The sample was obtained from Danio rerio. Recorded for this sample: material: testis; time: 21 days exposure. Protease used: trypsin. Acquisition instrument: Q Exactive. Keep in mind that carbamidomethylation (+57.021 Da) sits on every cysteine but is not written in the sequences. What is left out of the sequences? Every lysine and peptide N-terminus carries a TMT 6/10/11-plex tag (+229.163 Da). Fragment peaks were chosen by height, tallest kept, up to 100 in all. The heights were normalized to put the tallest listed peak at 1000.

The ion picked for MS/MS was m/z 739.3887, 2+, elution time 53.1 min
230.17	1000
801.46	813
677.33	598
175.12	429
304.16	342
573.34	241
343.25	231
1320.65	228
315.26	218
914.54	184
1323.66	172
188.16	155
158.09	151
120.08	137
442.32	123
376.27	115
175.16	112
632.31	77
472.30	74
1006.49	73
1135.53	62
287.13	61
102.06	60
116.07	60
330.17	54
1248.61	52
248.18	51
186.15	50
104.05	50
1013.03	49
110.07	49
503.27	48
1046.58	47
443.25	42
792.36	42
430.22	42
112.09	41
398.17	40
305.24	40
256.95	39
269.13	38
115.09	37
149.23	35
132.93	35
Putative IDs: {"IETIDIMEER": "99%"}
Modified residues: only the fixed ones
Theoretical neutral mass: 1476.7697 Da
Precursor error: -4.6 ppm
Share of listed intensity explained: 72%
Bond coverage: 8 of 9
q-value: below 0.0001
Taxon: Danio rerio
Residues the ladder does not order: M7-E8
Ion assignments: 102.06 (imm E); 104.05 (imm M); 112.09 (imm R-17); 158.09 (y1-17); 175.12 (y1); 230.17 (tag ion); 287.13 (y2-17); 304.16 (y2); 315.26 (a1); 330.17 (y5-18^2); 343.25 (b1); 443.25 (internal TIDI); 472.30 (b2); 573.34 (b3); 677.33 (y5); 792.36 (y6); 801.46 (b5); 914.54 (b6); 1006.49 (y8); 1135.53 (y9)